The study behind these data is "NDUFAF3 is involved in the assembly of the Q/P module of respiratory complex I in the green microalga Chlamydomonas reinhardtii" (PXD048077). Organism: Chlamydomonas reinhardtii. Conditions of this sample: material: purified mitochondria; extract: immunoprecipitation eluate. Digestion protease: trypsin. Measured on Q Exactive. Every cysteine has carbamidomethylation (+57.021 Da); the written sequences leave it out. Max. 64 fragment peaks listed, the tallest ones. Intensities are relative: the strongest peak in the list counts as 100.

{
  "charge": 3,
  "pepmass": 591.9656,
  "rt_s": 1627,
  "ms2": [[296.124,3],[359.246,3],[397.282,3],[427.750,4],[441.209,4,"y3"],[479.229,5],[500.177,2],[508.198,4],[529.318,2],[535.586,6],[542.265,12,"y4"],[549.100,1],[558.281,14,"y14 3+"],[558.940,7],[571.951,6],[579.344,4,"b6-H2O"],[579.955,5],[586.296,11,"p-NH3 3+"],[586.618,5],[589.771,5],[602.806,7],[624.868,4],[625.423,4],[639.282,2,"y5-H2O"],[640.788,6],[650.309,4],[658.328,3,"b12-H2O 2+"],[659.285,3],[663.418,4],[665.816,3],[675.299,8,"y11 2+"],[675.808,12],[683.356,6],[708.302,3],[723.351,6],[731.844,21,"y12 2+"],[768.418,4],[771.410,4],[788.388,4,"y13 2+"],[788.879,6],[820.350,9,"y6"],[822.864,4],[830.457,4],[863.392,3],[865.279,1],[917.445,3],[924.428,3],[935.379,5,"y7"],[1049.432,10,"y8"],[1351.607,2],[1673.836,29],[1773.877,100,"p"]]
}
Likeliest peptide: TPLLATKNDYDTMYK, high
Mods: none
Molecular formula: C79H124N18O26S
Mass error: +5.3 ppm
Explained intensity: 53%
Backbone bonds with an ion: 9 of 14
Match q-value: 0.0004
Taxon: Chlamydomonas reinhardtii